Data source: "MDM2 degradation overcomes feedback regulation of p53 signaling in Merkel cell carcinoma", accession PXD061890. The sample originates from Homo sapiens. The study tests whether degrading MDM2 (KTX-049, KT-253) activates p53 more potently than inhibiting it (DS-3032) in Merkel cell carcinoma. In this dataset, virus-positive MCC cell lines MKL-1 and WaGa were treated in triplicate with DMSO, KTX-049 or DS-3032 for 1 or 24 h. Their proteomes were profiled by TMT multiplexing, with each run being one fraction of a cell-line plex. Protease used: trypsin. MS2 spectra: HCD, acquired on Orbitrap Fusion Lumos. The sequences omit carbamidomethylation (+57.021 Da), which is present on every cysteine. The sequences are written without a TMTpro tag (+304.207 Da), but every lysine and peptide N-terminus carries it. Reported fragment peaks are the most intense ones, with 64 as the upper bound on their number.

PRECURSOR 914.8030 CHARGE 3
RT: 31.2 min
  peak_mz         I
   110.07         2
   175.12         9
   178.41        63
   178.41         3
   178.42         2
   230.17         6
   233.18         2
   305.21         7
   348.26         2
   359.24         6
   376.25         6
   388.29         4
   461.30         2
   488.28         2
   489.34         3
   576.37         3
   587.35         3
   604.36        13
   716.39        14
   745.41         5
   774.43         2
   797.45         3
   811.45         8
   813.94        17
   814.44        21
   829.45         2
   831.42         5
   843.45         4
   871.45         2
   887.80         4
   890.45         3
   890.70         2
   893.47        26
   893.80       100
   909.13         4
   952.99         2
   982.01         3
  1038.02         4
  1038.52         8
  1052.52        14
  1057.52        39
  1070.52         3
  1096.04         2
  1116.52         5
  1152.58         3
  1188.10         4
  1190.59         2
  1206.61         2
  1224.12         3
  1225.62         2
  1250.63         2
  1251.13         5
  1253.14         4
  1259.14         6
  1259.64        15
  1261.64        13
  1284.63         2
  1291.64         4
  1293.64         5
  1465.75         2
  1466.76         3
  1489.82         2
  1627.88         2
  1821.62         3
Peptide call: ALDM[+15.9949]SYDHKPEDEVELAR (secure)
Mass error: +1.6 ppm | Explained intensity: 42% | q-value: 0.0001 | Neutral mass: 2741.387 Da
Fragment annotation:
mz,ion
110.07,immonium H
175.12,y1
305.21,cleaved tag
348.26,a1
359.24,y3
376.25,b1
488.28,y4
489.34,b2
576.37,a3
587.35,y5
604.36,b3
716.39,y6
745.41,y10++
774.43,b5-CH4SO
813.94,y11++
814.44,y11++ isotope
831.42,y7
843.45,b9++
871.45,y12++
893.47,prec-CH4SO+++
909.13,prec-NH3+++
952.99,y13++
1052.52,b7-CH4SO
1057.52,y9
1116.52,b7
1489.82,y10